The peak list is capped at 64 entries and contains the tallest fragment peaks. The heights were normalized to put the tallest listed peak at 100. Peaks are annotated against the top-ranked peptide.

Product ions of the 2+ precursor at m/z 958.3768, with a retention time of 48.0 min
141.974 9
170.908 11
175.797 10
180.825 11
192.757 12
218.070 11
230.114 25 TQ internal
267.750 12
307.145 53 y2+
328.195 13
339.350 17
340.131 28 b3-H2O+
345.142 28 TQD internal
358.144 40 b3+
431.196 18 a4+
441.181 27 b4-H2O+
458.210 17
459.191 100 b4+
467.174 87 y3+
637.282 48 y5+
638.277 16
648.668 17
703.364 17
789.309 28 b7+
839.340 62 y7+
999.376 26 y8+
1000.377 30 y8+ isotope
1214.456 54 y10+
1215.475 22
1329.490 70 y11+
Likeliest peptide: C(+39.99)TLTQDSQC(+57.02)SDGLC(+57.02)C(+57.02)K
Match probability: 70%
Competing matches: none in contention
Measured neutral mass: 1914.739 Da

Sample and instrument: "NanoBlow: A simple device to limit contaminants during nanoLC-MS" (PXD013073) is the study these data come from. The sample originates from Mus musculus. The digesting enzyme was trypsin. MS instrument: Q Exactive | fragmentation: HCD.